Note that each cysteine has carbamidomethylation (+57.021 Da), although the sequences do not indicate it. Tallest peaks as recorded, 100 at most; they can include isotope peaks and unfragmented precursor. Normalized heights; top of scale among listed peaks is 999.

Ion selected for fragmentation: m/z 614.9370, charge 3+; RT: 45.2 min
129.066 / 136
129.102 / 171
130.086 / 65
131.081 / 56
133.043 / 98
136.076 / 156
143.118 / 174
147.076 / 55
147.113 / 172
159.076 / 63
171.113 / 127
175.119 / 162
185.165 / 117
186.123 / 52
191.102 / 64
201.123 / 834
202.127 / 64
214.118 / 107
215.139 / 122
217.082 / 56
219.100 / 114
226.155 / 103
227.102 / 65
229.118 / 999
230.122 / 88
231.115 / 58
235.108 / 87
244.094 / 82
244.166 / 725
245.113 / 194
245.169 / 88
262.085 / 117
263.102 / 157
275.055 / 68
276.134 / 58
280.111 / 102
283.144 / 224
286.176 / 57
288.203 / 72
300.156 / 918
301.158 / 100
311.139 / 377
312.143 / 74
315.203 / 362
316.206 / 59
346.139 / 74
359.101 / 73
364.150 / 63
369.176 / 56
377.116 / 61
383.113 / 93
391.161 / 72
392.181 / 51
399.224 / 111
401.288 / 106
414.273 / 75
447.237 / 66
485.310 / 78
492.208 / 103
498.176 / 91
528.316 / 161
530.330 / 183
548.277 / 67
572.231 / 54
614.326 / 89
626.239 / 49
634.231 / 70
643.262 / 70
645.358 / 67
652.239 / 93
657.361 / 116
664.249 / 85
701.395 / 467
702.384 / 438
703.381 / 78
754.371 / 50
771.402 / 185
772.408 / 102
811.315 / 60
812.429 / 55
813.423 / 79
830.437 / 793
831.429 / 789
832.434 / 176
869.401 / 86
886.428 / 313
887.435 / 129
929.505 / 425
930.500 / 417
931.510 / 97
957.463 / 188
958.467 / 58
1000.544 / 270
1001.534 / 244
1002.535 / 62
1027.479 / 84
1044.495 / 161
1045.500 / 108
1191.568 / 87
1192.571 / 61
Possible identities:
* GAFDTCFSADNENVAPK 99%
Modifications: only the fixed ones
Formula: C78H115N21O29S
Theoretical neutral mass: 1841.7890 Da
Share of listed intensity explained: 27%
Cleavages seen: 15 of 16
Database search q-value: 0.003
Peak labels:
- y2, 244.17
- y3, 315.20
- y8, 886.43
- y9, 957.46
- y7, 771.40
- y1, 147.11
- y1-H2O, 129.10
- y10, 1044.50
- y5, 528.32
- b2, 129.07
- y8 iso1, 887.44
- y6, 657.36
- y10 iso1, 1045.50
- b5, 492.21
- y2-H2O, 226.16
- y7 iso1, 772.41
- C(cam) immonium, 133.04
- b6, 652.24
- y2 iso1, 245.17
- y11, 1191.57
- y8-NH3, 869.40
- y10-NH3, 1027.48
- y4, 414.27
- int(FDT-H2O), 346.14
- b4, 391.16
- b6-H2O, 634.23
- y1-NH3, 130.09
- int(FDT), 364.15
- y11 iso1, 1192.57
- y3 iso1, 316.21
- b3, 276.13
- y9 iso1, 958.47
- y7-NH3, 754.37

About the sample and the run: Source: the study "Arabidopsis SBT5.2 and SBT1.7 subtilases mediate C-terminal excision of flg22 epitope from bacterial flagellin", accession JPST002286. Sample details: organism: Arabidopsis thaliana; strain: Columbia; material: leaf apoplastic fluid; genotype: wild type; extract: Lys-C/trypsin digest. Digested with trypsin. Mass spectrometer Q Exactive, fragmentation HCD.